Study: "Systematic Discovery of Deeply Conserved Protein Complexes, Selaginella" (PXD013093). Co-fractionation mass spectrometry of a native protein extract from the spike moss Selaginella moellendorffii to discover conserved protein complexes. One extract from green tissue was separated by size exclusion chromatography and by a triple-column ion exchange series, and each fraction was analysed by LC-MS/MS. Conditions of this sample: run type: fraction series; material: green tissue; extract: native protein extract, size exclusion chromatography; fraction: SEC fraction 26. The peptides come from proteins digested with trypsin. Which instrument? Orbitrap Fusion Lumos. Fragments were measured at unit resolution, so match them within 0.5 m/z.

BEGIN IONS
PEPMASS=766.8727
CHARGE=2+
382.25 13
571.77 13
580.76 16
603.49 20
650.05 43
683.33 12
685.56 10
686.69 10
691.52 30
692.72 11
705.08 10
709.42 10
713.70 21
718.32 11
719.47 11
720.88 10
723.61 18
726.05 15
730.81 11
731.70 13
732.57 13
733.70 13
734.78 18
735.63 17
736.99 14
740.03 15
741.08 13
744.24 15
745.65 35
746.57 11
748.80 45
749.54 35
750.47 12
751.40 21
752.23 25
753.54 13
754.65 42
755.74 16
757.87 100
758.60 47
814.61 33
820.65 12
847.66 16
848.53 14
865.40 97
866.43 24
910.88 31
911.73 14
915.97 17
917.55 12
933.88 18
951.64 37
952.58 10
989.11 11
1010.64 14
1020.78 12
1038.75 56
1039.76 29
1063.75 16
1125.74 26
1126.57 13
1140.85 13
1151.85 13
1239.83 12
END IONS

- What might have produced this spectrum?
  #1 SFFLSHTSSSASFK (confidence 0.99)

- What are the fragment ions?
  y7 713.70, y8 814.61, y9 951.64, y10 1038.75, y11 1151.85, y12 2+ 650.05, y13 2+ 723.61, b3 382.25, b6 719.47, b7 820.65, b12 1239.83, b10-H2O 1063.75, a6 691.52, precursor-H2O 2+ 757.87, y9 M+1 952.58, y10 M+1 1039.76